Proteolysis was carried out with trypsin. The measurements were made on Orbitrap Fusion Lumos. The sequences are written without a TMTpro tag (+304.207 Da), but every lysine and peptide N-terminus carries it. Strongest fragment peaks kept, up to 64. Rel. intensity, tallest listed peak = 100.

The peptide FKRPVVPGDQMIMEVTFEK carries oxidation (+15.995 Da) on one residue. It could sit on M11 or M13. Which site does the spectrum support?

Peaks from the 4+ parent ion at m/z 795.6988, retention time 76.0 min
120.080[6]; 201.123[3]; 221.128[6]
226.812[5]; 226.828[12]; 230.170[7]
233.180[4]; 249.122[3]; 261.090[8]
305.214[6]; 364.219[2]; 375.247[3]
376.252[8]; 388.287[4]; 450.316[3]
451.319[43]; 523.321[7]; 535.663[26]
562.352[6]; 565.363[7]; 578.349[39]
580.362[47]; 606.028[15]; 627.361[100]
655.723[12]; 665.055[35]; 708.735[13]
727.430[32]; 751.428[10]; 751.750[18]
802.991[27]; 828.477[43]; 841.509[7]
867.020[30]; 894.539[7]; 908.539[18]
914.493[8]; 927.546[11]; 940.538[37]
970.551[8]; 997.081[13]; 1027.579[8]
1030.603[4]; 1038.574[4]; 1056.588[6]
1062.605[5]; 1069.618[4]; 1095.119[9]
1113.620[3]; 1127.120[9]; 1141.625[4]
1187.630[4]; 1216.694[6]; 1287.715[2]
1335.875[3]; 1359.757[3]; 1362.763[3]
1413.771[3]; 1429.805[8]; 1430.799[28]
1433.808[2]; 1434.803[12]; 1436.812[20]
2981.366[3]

The modification sits at M11, so the peptide is FKRPVVPGDQM[Oxidation]IMEVTFEK. Fits M11, not M13: b11+++ at 627.361, b12+++ at 665.055 and b11++ at 940.538.

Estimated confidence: 0.99
Explained peaks:
120.080  imm F
201.123  internal VT
221.128  internal TF-CO
249.122  internal TF
261.090  internal ME
305.214  whole tag
364.219  y3++
451.319  y1
535.663  b9+++
562.352  y2-H2O
578.349  b10+++
580.362  y2
627.361  b11+++
665.055  b12+++
708.735  b13+++
727.430  y3
751.750  b14+++
802.991  b9++
828.477  y4
867.020  b10++
927.546  y5
940.538  b11++
997.081  b12++
1038.574  y6-H2O
1056.588  y6
1062.605  b13++
1127.120  b14++
1187.630  y7
1335.875  b6
Looks chimeric with: AFVEYLNK [z=2] - b2 523.321, y2 565.363, b4 751.428, y4 841.509, b5 914.493, y5 970.551, b6 1027.579, y6 1069.618, b7 1141.625, y7 1216.694